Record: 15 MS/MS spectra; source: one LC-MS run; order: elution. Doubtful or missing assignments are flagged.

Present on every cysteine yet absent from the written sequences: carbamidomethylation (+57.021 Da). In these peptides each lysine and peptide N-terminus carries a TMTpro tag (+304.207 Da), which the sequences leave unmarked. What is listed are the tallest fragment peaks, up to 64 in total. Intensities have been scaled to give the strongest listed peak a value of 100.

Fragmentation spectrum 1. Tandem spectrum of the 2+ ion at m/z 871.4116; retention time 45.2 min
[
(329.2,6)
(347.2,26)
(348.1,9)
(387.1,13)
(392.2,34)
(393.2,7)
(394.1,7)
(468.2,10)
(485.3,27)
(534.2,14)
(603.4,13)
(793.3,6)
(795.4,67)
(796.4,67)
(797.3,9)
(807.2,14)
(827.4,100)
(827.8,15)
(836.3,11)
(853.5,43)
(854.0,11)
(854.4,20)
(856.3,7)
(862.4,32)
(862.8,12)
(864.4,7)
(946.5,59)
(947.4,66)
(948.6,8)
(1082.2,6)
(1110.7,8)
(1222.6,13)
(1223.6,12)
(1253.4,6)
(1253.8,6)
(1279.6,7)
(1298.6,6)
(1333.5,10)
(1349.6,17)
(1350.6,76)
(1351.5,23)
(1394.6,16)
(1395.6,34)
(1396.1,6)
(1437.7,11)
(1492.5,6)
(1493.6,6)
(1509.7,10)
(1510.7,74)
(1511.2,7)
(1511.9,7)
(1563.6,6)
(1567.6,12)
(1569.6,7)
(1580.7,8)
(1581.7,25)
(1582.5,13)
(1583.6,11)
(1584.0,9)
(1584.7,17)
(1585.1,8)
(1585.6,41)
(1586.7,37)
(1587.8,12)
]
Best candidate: SPNGN[Deamidated]GDYLGDDGR (confidence 0.75); else SPNGNGDYLGDDGR picked at isotope +1 (confidence 0.15)
Fragment annotation for the first candidate: 347.2 (y3); 795.4 (y7); 1253.4 (y12); 1350.6 (y13); 392.2 (b1); 603.4 (b3); 947.4 (b7); 1395.6 (b11); 1510.7 (b12); 1567.6 (b13); 329.2 (y3-H2O); 1333.5 (y13-NH3); 1492.5 (b12-H2O); 1493.6 (b12-NH3); 862.4 (prec-H2O++); 393.2 (b1 iso1); 948.6 (b7 iso1); 1351.5 (y13 iso1)

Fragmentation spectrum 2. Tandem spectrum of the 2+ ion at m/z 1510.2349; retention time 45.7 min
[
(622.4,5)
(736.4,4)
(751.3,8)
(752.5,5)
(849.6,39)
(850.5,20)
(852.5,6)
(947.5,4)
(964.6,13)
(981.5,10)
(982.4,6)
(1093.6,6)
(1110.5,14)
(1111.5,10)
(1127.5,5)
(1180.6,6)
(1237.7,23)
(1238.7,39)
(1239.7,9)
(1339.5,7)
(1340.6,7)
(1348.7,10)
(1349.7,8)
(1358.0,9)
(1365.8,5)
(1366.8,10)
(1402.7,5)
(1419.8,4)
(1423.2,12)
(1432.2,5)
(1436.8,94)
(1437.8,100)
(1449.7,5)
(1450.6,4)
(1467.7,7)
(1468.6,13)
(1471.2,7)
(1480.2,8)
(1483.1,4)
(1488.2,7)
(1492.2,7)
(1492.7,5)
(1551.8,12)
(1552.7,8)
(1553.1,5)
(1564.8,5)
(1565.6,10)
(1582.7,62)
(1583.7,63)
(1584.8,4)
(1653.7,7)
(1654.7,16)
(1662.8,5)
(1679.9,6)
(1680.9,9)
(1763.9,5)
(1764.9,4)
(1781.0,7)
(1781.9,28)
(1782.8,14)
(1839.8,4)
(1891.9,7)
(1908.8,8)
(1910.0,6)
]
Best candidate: STEETEEQTQDAQGSEDLKER picked at isotope +1 (confidence 0.90)
Fragment annotation: 736.4 (y3); 849.6 (y4); 964.6 (y5); 1093.6 (y6); 1180.6 (y7); 1237.7 (y8); 1365.8 (y9); 1436.8 (y10); 1551.8 (y11); 1679.9 (y12); 1781.0 (y13); 622.4 (b3); 751.3 (b4); 852.5 (b5); 981.5 (b6); 1110.5 (b7); 1238.7 (b8); 1339.5 (b9); 1467.7 (b10); 1582.7 (b11); 1653.7 (b12); 1781.9 (b13); 947.5 (y5-NH3); 1348.7 (y9-NH3); 1419.8 (y10-NH3); 1662.8 (y12-NH3); 1891.9 (y14-NH3); 1449.7 (b10-H2O); 1564.8 (b11-H2O); 1565.6 (b11-NH3); 1908.8 (b15-NH3); 850.5 (y4 iso1); 982.4 (b6 iso1); 1111.5 (b7 iso1); 1239.7 (b8 iso1); 1340.6 (b9 iso1); 1349.7 (y9-NH3 iso1); 1437.8 (y10 iso1); 1552.7 (y11 iso1); 1583.7 (b11 iso1); 1782.8 (b13 iso1); 1910.0 (b15-NH3 iso1)

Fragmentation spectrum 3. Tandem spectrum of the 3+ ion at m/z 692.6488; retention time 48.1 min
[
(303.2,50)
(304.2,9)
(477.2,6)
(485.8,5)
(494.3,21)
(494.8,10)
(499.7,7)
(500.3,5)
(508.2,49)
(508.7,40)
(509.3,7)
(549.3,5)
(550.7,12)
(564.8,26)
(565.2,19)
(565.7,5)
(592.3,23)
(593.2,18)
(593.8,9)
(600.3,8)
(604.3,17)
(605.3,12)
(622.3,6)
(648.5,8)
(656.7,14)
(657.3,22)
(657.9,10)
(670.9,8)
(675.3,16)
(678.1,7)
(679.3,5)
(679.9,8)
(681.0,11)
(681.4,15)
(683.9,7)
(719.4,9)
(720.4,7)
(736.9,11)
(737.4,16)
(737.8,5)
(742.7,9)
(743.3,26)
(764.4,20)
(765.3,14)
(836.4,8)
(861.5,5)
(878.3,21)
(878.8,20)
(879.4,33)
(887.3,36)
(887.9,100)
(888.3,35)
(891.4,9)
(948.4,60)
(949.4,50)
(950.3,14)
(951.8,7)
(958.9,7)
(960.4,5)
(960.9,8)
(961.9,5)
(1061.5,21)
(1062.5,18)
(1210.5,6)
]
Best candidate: ATN[Deamidated]GDNHLGGDDWDQR (confidence 0.95)
Fragment annotation: 303.2 (y2); 604.3 (y4); 719.4 (y5); 891.4 (y7); 948.4 (y8); 1061.5 (y9); 657.3 (y11++); 743.3 (y13++); 477.2 (b2); 592.3 (b3); 764.4 (b5); 508.2 (b7++); 564.8 (b8++); 736.9 (b12++); 887.9 (b14++); 861.5 (b6-NH3); 878.3 (b6 or b14-H2O++)

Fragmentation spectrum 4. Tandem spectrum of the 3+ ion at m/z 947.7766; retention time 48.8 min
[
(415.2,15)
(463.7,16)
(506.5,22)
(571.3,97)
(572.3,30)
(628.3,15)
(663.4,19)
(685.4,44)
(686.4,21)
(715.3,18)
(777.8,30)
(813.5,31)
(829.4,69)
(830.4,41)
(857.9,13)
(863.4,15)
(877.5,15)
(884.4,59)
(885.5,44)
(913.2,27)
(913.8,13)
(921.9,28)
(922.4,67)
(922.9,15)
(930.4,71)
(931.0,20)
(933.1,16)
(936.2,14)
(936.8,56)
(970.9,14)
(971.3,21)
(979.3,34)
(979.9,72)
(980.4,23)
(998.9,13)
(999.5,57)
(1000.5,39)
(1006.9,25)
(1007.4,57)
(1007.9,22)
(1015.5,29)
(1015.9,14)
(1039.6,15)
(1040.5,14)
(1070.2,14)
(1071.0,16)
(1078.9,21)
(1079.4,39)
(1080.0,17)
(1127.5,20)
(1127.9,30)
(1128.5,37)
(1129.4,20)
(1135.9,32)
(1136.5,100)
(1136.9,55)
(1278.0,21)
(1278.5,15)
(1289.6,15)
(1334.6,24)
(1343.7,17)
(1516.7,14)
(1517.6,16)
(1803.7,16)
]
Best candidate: VSHSNPLGNDN[Deamidated]NCENAQNPGELR (confidence 0.45); else VSHSNPLGNDNN[Deamidated]CENAQNPGELR (confidence 0.35); else VSHSNPLGNDNNCEN[Deamidated]AQNPGELR (confidence 0.15)
Fragment annotation for the first candidate: 571.3 (y5); 685.4 (y6); 813.5 (y7); 884.4 (y8); 1127.5 (y10); 1516.7 (y13); 1007.4 (y18++); 628.3 (b3); 715.3 (b4); 829.4 (b5); 415.2 (b5++); 463.7 (b6++); 1039.6 (b7); 663.4 (b10++); 777.8 (b12++); 857.9 (b13++); 922.4 (b14++); 979.9 (b15++); 1079.4 (b17++); 1136.5 (b18++); 1278.0 (b21++); 1070.2 (b17-H2O++); 970.9 (b15-NH3++ or b15-H2O++); 572.3 (y5 iso1); 686.4 (y6 iso1); 830.4 (b5 iso1); 1517.6 (y13 iso1)

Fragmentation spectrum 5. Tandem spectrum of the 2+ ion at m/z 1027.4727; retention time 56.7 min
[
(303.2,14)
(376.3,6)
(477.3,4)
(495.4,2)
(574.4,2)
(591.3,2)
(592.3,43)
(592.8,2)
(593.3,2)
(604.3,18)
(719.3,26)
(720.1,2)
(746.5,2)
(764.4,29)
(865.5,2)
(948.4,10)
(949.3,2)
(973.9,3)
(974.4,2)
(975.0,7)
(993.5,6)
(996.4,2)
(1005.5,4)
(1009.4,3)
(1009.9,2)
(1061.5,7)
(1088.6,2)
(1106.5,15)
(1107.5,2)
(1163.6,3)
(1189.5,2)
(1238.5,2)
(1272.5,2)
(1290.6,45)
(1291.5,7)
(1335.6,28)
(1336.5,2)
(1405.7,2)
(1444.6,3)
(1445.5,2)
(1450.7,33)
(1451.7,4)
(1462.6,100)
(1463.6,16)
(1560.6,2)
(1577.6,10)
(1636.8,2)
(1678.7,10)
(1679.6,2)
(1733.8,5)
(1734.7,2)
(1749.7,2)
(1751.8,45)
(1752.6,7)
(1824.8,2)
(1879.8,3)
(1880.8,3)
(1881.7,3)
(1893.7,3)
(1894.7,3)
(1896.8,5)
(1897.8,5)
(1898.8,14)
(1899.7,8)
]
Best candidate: ATN[Deamidated]GDTQLGGDDWDQR (confidence 0.99)
Fragment annotation: 303.2 (y2); 604.3 (y4); 719.3 (y5); 948.4 (y8); 1061.5 (y9); 1189.5 (y10); 1290.6 (y11); 1462.6 (y13); 1577.6 (y14); 1678.7 (y15); 376.3 (b1); 477.3 (b2); 592.3 (b3); 764.4 (b5); 865.5 (b6); 993.5 (b7); 1106.5 (b8); 1163.6 (b9); 1335.6 (b11); 1450.7 (b12); 1636.8 (b13); 1751.8 (b14); 1879.8 (b15); 1272.5 (y11-H2O); 1444.6 (y13-H2O); 1560.6 (y14-NH3); 574.4 (b3-H2O); 746.5 (b5-H2O); 1088.6 (b8-H2O); 1733.8 (b14-H2O); 949.3 (y8 iso1); 1107.5 (b8 iso1); 1291.5 (y11 iso1); 1336.5 (b11 iso1); 1451.7 (b12 iso1); 1463.6 (y13 iso1); 1679.6 (y15 iso1); 1752.6 (b14 iso1); 1880.8 (b15 iso1)

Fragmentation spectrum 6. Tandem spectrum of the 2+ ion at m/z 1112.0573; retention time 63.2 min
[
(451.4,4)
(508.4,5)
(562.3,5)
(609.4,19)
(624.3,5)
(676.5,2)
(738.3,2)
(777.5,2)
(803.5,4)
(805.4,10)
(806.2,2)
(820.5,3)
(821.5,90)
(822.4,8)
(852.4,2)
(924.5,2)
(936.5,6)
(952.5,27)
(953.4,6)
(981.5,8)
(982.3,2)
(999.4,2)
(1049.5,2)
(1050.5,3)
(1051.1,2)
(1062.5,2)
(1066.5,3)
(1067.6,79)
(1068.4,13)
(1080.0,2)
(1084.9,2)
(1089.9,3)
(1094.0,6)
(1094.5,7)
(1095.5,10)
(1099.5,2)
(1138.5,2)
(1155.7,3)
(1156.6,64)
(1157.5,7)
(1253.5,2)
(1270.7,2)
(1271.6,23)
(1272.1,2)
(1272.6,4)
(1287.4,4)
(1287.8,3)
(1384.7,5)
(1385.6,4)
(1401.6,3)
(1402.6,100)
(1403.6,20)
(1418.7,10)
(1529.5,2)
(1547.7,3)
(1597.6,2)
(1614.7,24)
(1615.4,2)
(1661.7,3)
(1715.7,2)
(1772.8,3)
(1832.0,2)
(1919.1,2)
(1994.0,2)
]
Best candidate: SGINEFN[Deamidated]GYDPDTGK (confidence 0.99)
Fragment annotation: 451.4 (y1); 508.4 (y2); 609.4 (y3); 821.5 (y5); 936.5 (y6); 1099.5 (y7); 1156.6 (y8); 1271.6 (y9); 1418.7 (y10); 1547.7 (y11); 1661.7 (y12); 1832.0 (y14); 562.3 (b3); 676.5 (b4); 805.4 (b5); 952.5 (b6); 1067.6 (b7); 1287.8 (b9); 1402.6 (b10); 1614.7 (b12); 1715.7 (b13); 1772.8 (b14); 803.5 (y5-H2O); 1138.5 (y8-H2O); 1253.5 (y9-H2O); 1401.6 (y10-NH3); 1049.5 (b7-H2O); 1050.5 (b7-NH3); 1384.7 (b10-H2O); 1597.6 (b12-NH3); 924.5 (a6); 822.4 (y5 iso1); 953.4 (b6 iso1); 1068.4 (b7 iso1); 1157.5 (y8 iso1); 1403.6 (b10 iso1)

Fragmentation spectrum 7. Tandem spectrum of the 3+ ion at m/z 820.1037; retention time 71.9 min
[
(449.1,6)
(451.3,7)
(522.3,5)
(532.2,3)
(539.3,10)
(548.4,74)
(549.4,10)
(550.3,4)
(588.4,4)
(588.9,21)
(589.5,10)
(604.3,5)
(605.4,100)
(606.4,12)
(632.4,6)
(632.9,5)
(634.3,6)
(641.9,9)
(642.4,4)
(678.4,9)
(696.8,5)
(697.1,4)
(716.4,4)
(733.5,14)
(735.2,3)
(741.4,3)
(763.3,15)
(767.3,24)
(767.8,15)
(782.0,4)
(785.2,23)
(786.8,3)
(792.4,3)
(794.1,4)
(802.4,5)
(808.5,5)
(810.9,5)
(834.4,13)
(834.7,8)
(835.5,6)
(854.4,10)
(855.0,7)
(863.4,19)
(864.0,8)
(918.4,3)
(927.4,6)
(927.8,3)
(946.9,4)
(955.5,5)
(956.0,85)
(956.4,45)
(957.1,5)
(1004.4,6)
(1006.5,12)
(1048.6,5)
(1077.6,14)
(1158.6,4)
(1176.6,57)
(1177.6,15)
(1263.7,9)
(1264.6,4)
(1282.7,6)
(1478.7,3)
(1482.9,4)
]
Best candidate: SLEEN[Deamidated]QAVSFDVTQGPK (confidence 0.70); else SLEENQ[Deamidated]AVSFDVTQGPK (confidence 0.25)
Fragment annotation for the first candidate: 451.3 (y1); 548.4 (y2); 605.4 (y3); 733.5 (y4); 834.7 (y5); 1048.6 (y7); 1282.7 (y9); 641.9 (y9++); 634.3 (b3); 1006.5 (b6); 1077.6 (b7); 539.3 (b7++); 1176.6 (b8); 588.9 (b8++); 1263.7 (b9); 632.4 (b9++); 863.4 (b13++); 927.4 (b14++); 956.0 (b15++); 588.4 (y3-NH3); 716.4 (y4-NH3); 782.0 (y12-H2O++); 1158.6 (b8-H2O); 854.4 (b13-H2O++); 763.3 (b4 or b11++); 549.4 (y2 iso1); 1177.6 (b8 iso1); 1264.6 (b9 iso1)

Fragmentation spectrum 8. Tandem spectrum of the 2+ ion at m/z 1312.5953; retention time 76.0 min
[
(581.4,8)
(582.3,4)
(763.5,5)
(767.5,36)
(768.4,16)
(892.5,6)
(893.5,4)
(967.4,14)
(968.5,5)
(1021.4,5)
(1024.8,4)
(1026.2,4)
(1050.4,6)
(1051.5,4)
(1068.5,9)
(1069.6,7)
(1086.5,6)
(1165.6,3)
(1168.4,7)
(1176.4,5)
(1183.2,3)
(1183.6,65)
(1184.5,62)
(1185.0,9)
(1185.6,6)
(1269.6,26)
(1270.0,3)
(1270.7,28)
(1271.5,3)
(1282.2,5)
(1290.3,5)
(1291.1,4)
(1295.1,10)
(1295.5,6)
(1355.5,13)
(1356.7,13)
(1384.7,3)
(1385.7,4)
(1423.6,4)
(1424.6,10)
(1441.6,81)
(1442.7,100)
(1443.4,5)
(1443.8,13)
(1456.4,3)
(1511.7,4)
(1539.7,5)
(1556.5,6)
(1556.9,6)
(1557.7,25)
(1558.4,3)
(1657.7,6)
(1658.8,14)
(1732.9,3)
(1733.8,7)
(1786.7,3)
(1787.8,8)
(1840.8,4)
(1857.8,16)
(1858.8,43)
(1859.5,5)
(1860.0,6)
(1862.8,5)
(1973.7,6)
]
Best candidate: FEADAETN[Deamidated]GDTFEETLGTTDR (confidence 0.99)
Fragment annotation: 763.5 (y7); 892.5 (y8); 1021.4 (y9); 1269.6 (y11); 1384.7 (y12); 1441.6 (y13); 1556.5 (y14); 1657.7 (y15); 1786.7 (y16); 1857.8 (y17); 581.4 (b2); 767.5 (b4); 967.4 (b6); 1068.5 (b7); 1183.6 (b8); 1355.5 (b10); 1732.9 (b13); 1423.6 (y13-H2O); 1424.6 (y13-NH3); 1539.7 (y14-NH3); 1840.8 (y17-NH3); 1050.4 (b7-H2O); 1165.6 (b8-H2O); 768.4 (b4 iso1); 893.5 (y8 iso1); 968.5 (b6 iso1); 1069.6 (b7 iso1); 1356.7 (b10 iso1)

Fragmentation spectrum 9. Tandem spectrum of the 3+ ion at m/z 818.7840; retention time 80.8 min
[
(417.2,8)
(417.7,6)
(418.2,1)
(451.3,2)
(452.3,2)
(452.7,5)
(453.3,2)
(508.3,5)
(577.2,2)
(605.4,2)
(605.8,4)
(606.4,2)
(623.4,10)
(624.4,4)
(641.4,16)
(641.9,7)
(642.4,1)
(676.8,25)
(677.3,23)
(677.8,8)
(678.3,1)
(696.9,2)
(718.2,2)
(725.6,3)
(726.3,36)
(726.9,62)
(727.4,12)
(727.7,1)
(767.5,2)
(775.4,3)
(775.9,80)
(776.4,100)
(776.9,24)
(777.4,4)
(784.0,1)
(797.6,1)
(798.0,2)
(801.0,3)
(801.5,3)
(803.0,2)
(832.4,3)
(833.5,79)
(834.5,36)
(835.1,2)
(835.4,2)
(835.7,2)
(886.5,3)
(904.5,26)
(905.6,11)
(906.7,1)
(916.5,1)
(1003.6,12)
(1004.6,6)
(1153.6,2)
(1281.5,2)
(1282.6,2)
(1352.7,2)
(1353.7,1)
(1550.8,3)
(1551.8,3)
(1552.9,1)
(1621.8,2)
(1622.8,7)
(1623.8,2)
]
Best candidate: EDINYDVGAAVVAPLN[Deamidated]GK (confidence 0.99)
Fragment annotation: 451.3 (y1); 508.3 (y2); 623.4 (y3); 833.5 (y5); 417.2 (y5++); 904.5 (y6); 452.7 (y6++); 1003.6 (y7); 776.4 (b4); 1153.6 (b7); 605.8 (b8++); 641.4 (b9++); 1352.7 (b10); 676.8 (b10++); 726.9 (b11++); 1550.8 (b12); 775.9 (b12++); 1621.8 (b13); 606.4 (y3-NH3); 886.5 (y6-H2O); 624.4 (y3 iso1); 834.5 (y5 iso1); 905.6 (y6 iso1); 1004.6 (y7 iso1); 1353.7 (b10 iso1); 1551.8 (b12 iso1)

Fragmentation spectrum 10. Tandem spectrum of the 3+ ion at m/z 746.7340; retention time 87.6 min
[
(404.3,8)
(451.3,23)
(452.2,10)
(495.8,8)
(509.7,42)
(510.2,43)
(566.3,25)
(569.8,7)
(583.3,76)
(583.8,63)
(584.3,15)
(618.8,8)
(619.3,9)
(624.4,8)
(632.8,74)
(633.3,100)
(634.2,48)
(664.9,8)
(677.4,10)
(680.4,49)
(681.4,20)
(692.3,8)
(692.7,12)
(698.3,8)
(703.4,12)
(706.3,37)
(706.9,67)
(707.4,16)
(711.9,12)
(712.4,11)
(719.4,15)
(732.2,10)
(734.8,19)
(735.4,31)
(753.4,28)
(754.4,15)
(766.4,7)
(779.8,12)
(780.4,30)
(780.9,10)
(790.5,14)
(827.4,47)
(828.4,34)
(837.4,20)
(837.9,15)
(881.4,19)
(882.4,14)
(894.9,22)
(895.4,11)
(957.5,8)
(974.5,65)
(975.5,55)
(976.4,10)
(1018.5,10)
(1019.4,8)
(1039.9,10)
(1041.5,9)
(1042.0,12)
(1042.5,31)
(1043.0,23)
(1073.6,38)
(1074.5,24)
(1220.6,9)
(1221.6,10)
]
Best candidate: VFSDQHFVFFNN[Deamidated]K (confidence 0.85); else VFSDQHFVFFN[Deamidated]NK (confidence 0.15)
Fragment annotation for the first candidate: 451.3 (y1); 566.3 (y2); 680.4 (y3); 827.4 (y4); 974.5 (y5); 1073.6 (y6); 1220.6 (y7); 404.3 (b1); 753.4 (b4); 881.4 (b5); 1018.5 (b6); 510.2 (b6++); 583.3 (b7++); 632.8 (b8++); 706.9 (b9++); 779.8 (b10++); 837.4 (b11++); 894.9 (b12++); 957.5 (y5-NH3); 735.4 (b4-H2O); 681.4 (y3 iso1); 754.4 (b4 iso1); 1019.4 (b6 iso1); 1074.5 (y6 iso1)

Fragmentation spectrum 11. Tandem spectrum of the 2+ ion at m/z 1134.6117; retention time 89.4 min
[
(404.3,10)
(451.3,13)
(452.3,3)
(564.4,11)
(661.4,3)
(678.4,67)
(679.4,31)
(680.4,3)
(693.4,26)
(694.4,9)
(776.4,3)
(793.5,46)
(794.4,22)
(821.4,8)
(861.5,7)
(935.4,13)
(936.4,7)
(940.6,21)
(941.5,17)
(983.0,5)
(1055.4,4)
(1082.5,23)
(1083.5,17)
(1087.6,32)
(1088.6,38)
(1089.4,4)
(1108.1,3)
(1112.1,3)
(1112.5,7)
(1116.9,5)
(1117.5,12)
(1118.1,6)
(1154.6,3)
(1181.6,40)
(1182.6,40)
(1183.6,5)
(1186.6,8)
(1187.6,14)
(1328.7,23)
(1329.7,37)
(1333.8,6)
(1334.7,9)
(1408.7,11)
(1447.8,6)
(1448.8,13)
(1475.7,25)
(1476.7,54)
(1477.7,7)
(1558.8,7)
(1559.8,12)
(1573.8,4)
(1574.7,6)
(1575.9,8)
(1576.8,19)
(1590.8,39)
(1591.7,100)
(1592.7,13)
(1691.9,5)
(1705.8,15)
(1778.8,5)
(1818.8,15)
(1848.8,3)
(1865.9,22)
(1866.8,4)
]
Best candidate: VSSDQNFVFFN[Deamidated]NLK (confidence 0.99)
Fragment annotation: 451.3 (y1); 564.4 (y2); 678.4 (y3); 793.5 (y4); 940.6 (y5); 1087.6 (y6); 1186.6 (y7); 1333.8 (y8); 1575.9 (y10); 404.3 (b1); 693.4 (b4); 821.4 (b5); 935.4 (b6); 1082.5 (b7); 1181.6 (b8); 1328.7 (b9); 1475.7 (b10); 1590.8 (b11); 661.4 (y3-NH3); 776.4 (y4-NH3); 1558.8 (y10-NH3); 1573.8 (b11-NH3); 452.3 (y1 iso1); 679.4 (y3 iso1); 694.4 (b4 iso1); 794.4 (y4 iso1); 936.4 (b6 iso1); 1083.5 (b7 iso1)

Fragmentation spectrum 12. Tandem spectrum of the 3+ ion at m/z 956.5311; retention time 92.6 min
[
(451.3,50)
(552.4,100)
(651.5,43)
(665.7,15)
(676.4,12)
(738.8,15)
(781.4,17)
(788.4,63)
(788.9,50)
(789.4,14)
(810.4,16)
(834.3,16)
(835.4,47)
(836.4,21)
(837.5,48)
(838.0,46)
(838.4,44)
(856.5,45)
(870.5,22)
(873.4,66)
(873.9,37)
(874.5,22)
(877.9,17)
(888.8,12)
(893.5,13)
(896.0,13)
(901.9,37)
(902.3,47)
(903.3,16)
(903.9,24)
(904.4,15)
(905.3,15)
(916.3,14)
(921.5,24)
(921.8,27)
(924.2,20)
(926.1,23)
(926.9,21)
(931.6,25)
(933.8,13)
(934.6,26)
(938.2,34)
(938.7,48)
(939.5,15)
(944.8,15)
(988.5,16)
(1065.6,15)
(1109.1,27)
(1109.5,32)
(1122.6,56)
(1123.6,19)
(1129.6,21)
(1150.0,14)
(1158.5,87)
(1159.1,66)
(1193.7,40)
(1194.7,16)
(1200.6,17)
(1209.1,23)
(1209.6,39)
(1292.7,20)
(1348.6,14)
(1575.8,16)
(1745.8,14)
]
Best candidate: VLNN[Deamidated]QGSGTTAQVVAGIDWVTK (confidence 0.45); else VLN[Deamidated]NQGSGTTAQVVAGIDWVTK (confidence 0.40); else VLNNQ[Deamidated]GSGTTAQVVAGIDWVTK (confidence 0.15)
Fragment annotation for the first candidate: 451.3 (y1); 552.4 (y2); 651.5 (y3); 837.5 (y4); 1065.6 (y6); 1122.6 (y7); 1193.7 (y8); 1292.7 (y9); 931.6 (b6); 1348.6 (b11); 738.8 (b12++); 1575.8 (b13); 788.4 (b13++); 838.0 (b14++); 1745.8 (b15); 873.4 (b15++); 902.3 (b16++); 1109.5 (b19++); 1158.5 (b20++); 1209.6 (b21++); 856.5 (b5-H2O); 1123.6 (y7 iso1); 1194.7 (y8 iso1)

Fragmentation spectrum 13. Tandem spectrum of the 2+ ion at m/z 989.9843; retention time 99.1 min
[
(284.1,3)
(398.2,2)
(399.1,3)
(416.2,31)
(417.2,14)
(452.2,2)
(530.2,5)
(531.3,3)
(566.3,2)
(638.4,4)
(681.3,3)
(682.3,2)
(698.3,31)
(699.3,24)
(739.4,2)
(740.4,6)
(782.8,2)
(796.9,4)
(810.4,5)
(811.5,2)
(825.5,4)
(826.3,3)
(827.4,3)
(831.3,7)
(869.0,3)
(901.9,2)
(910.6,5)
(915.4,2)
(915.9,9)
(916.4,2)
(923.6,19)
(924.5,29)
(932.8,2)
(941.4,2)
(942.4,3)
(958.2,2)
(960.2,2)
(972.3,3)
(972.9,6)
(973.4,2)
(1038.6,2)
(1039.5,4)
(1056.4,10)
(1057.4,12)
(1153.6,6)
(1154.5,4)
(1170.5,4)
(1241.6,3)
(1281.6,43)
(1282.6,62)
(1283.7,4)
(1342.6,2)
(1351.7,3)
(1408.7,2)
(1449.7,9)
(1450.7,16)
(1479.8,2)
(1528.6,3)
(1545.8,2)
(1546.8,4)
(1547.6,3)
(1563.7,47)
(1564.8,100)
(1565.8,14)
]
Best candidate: FWTAIN[Deamidated]DQPANPWN (confidence 0.98)
Fragment annotation: 416.2 (y3); 530.2 (y4); 698.3 (y6); 941.4 (y8); 1056.4 (y9); 452.2 (b1); 638.4 (b2); 739.4 (b3); 810.4 (b4); 923.6 (b5); 1038.6 (b6); 1153.6 (b7); 1281.6 (b8); 1449.7 (b10); 1563.7 (b11); 398.2 (y3-H2O); 399.1 (y3-NH3); 681.3 (y6-NH3); 1039.5 (y9-NH3); 1545.8 (b11-H2O); 1546.8 (b11-NH3); 811.5 (b4 iso1); 1154.5 (b7 iso1); 1547.6 (b11-NH3 iso1)

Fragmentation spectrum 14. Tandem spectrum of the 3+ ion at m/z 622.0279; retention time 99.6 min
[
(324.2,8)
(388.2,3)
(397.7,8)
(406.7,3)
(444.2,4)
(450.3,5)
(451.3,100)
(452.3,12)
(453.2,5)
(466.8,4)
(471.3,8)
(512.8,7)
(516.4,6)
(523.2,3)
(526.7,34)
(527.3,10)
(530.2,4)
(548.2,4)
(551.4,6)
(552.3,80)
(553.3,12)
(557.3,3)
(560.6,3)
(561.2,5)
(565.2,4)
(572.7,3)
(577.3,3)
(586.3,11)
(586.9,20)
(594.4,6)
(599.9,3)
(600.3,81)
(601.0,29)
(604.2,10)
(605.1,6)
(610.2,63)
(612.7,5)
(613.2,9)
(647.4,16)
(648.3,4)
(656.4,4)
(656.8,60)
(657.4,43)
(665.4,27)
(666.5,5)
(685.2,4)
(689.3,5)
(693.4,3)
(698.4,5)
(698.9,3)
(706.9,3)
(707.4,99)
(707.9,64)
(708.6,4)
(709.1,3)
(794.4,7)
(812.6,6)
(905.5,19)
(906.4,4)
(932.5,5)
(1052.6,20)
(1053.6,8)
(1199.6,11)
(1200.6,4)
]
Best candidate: VN[Deamidated]GLTDFFLTK (confidence 0.95)
Fragment annotation: 451.3 (y1); 552.3 (y2); 665.4 (y3); 812.6 (y4); 689.3 (b4); 905.5 (b6); 1052.6 (b7); 526.7 (b7++); 1199.6 (b8); 600.3 (b8++); 656.8 (b9++); 707.4 (b10++); 647.4 (y3-H2O); 444.2 (b6-H2O++); 698.4 (b10-H2O++); 548.2 (a3); 452.3 (y1 iso1); 553.3 (y2 iso1); 648.3 (y3-H2O iso1); 666.5 (y3 iso1); 906.4 (b6 iso1); 1053.6 (b7 iso1); 1200.6 (b8 iso1)

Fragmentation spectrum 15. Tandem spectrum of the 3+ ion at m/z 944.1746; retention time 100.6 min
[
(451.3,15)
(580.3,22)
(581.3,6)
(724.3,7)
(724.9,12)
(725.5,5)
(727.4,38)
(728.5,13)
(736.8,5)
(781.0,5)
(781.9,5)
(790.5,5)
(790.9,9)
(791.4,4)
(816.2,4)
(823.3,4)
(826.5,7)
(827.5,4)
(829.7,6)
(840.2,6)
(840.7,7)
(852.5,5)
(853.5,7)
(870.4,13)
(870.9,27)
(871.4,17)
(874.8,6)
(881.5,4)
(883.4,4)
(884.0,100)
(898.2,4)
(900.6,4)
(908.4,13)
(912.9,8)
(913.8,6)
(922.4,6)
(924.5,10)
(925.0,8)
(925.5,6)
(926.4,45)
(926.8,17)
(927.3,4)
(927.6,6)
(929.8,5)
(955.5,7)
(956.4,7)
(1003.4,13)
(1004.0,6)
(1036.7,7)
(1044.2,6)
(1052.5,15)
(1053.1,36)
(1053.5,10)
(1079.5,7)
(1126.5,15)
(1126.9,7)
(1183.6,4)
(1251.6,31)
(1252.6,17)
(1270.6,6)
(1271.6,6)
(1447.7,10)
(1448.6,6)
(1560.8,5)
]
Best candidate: N[Deamidated]VVFDQAGDPVLSDIEVFEK (confidence 0.80); else NVVFDQ[Deamidated]AGDPVLSDIEVFEK (confidence 0.15)
Fragment annotation for the first candidate: 451.3 (y1); 580.3 (y2); 727.4 (y3); 826.5 (y4); 955.5 (y5); 1183.6 (y7); 1270.6 (y8); 790.9 (y11++); 1079.5 (b7); 1251.6 (b9); 1447.7 (b11); 724.9 (b11++); 1560.8 (b12); 781.0 (b12++); 1003.4 (b16++); 1052.5 (b17++); 1126.5 (b18++); 581.3 (y2 iso1); 728.5 (y3 iso1); 827.5 (y4 iso1); 1252.6 (b9 iso1); 1448.6 (b11 iso1)

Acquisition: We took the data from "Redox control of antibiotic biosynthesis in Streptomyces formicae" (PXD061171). The biological material was derived from Streptomyces formicae. Sample conditions: material: whole-cell biomass; medium: SFM agar; time: 5 days growth. The proteins underwent trypsin digestion. Note that the data were acquired on Orbitrap Eclipse with CID fragmentation. Fragment m/z values are accurate only to about 0.5.